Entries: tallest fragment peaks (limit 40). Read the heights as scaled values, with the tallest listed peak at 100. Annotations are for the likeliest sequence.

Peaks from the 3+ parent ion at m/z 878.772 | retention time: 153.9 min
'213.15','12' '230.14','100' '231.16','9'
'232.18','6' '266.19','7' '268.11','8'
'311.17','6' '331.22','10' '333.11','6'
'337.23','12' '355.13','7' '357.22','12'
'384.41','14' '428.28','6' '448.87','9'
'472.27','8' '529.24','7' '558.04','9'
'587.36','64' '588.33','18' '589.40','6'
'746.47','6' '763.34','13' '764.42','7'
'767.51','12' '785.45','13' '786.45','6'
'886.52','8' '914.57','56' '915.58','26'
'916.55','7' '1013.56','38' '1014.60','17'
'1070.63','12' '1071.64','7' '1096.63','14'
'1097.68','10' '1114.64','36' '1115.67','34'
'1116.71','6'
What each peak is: y2 (230.14); y3 (331.22); b2 (472.27); b3 (587.36); b5 (785.45); b6 (914.57); b7 (1013.56); b8 (1114.64); b8++ (558.04); y2-NH3 (213.15); b5-H2O (767.51); b8-H2O (1096.63); a6 (886.52); b3 isotope (588.33); b5 isotope (786.45); b6 isotope (915.58); b7 isotope (1014.60); b8-H2O isotope (1097.68)
Plausible peptides:
* [+229.1629]-LEDPTEVTPGLSFFNPVC[+57.0215]ATPN (confidence 0.90)
Chemical formula: C115[13C]4H181N26[15N]O38S; Calculated monoisotopic mass: 2633.2886 Da; Explained intensity: 69%; Backbone bonds with an ion: 8 of 21; Termini: one end was not made by the enzyme; Stretches of unproven order: L1-E2, P4-T5, P9-A19, P21-N22

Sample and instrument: Taxonomy: Homo sapiens. The proteins were cleaved with trypsin. Setup: Orbitrap Fusion, HCD. MS2 resolution: low (0.5 m/z tolerance).